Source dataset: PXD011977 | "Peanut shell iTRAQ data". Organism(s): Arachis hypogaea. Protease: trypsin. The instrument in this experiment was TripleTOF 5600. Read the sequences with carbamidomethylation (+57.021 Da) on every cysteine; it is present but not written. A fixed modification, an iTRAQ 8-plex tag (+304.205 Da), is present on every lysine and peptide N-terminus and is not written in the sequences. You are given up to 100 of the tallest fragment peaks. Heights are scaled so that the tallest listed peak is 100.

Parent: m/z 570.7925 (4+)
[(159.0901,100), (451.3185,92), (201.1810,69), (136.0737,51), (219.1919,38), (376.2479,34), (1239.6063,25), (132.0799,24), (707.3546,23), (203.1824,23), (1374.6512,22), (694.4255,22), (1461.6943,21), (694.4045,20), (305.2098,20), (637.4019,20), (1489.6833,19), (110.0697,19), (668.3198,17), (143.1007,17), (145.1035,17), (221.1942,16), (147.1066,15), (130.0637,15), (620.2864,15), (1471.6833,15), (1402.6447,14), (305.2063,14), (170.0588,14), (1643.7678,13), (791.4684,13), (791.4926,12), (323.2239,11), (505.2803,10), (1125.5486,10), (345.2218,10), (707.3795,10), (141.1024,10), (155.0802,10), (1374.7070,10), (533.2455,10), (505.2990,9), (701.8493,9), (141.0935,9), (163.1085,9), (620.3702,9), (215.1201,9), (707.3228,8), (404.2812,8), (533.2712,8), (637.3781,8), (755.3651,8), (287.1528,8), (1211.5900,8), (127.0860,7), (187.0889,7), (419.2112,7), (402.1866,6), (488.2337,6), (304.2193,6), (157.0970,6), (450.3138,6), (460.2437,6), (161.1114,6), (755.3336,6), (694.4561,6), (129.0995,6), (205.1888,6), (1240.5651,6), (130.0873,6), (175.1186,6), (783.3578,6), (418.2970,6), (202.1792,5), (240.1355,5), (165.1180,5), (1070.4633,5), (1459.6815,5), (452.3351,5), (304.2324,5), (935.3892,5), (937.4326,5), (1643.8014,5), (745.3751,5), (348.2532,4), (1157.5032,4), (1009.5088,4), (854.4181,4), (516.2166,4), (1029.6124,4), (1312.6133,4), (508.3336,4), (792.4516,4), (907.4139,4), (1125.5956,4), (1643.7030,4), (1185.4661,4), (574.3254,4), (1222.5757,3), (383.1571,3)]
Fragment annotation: imm Y at 136.0737, imm W at 159.0901, a1 at 348.2532, b1 at 376.2479, y1 at 451.3185, b2 at 505.2990, internal-FRDN at 533.2455, y2-NH3 at 620.3702, y2 at 637.4019, y3 at 694.4255, b4 at 707.3546, y4 at 791.4684, b5 at 854.4181, b7 at 1125.5486, a8 at 1211.5900, b8-NH3 at 1222.5757, b8 at 1239.6063, a9 at 1374.6512, b9 at 1402.6447, a10 at 1461.6943, b10-H2O at 1471.6833, b10 at 1489.6833, b12 at 1643.7678
Peptide: AESDFRDNYSPGWK
Estimated confidence: confident, 99%
Modified residues: only the fixed ones; Theoretical neutral mass: 2279.1432 Da; Error: -1.0 ppm